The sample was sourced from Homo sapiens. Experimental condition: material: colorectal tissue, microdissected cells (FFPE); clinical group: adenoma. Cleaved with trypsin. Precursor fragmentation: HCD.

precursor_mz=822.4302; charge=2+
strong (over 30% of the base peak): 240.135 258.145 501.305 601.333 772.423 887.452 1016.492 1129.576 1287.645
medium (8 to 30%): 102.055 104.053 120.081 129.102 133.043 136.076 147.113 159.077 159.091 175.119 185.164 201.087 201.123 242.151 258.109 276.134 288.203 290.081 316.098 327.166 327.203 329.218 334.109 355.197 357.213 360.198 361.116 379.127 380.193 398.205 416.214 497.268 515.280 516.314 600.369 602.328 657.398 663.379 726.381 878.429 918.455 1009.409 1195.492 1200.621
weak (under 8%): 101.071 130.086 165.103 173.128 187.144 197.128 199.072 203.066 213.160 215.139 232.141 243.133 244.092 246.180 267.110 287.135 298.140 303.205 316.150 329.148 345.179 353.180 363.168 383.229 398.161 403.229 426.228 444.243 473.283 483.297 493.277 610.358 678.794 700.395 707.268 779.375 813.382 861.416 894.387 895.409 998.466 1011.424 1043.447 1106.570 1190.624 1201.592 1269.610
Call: GSLVSALEDN[Deamidated]GVPTGVK
Probability: 0.99
PTMs: deamidation on N10
Chemical formula: C70H118N18O27
Calculated monoisotopic mass: 1642.8414 Da
Intensity explained: 53%
Cleavages seen: 13 of 16
From protein: Pleckstrin-2 (PLEK2, Q9NYT0)
Protein positions: 298-314
Order not shown by the fragments: G1-L3, P13-T14
Ion assignments: 102.055 -> E immonium, 129.102 -> y1-H2O, 130.086 -> y1-NH3, 147.113 -> y1, 159.077 -> int. SA, 173.128 -> int. SL-CO, 185.164 -> int. LV-CO, 197.128 -> int. VP, 201.123 -> int. SL, 213.160 -> int. LV, 215.139 -> int. LE-CO, 240.135 -> b3-H2O, 243.133 -> int. LE, 246.180 -> y2, 258.145 -> b3, 303.205 -> y3, 329.218 -> a4, 355.197 -> int. GVPT, 357.213 -> b4, 426.228 -> b5-H2O, 444.243 -> b5, 483.297 -> y5-H2O, 497.268 -> b6-H2O, 501.305 -> y5, 515.280 -> b6, 600.369 -> y6, 610.358 -> b7-H2O, 657.398 -> y7, 772.423 -> y8, 887.452 -> y9, 998.466 -> y10-H2O, 1016.492 -> y10, 1129.576 -> y11, 1200.621 -> y12, 1269.610 -> y13-H2O, 1287.645 -> y13